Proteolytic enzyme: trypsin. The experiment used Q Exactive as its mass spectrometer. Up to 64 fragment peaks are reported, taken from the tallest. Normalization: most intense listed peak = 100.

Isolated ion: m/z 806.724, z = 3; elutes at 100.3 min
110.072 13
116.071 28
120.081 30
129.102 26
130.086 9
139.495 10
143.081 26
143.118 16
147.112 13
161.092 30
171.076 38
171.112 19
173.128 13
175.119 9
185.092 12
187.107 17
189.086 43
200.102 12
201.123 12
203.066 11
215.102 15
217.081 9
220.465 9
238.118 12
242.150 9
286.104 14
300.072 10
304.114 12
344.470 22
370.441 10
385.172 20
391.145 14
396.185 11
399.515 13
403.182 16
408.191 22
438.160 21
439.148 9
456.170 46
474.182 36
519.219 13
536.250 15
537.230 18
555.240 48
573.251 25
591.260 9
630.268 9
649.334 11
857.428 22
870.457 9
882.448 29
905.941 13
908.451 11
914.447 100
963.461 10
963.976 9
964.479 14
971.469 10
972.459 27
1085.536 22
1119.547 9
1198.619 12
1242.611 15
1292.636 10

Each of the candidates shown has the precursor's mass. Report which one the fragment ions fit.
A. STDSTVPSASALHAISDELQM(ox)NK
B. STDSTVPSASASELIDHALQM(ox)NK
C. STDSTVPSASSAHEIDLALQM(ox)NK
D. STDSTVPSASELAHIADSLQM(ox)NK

B
The matched b and y ions number 10 for A, 14 for B, 10 for C and 10 for D.

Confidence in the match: 99%
Annotation: 110.072 [imm. H]; 129.102 [y1-H2O]; 130.086 [y1-NH3]; 147.112 [y1]; 161.092 [a2]; 171.076 [b2-H2O]; 173.128 [internal-TV-CO]; 185.092 [internal-PS]; 189.086 [b2]; 201.123 [internal-TV]; 203.066 [internal-DS]; 217.081 [internal-TD]; 242.150 [internal-LQ]; 286.104 [b3-H2O]; 304.114 [b3]; 391.145 [b4]; 403.182 [internal-DSTV]; 408.191 [y3]; 474.182 [b5-H2O]; 519.219 [y4-NH3]; 536.250 [y4]; 573.251 [b6-H2O]; 591.260 [b6]; 649.334 [y5]; 857.428 [y7]; 882.448 [y17-CH4SO++]; 905.941 [y17-NH3++]; 908.451 [y8-CH4SO]; 914.447 [y17++]; 963.976 [y18++]; 964.479 [y18++ iso1]; 972.459 [y8]; 1085.536 [y9]; 1198.619 [y10]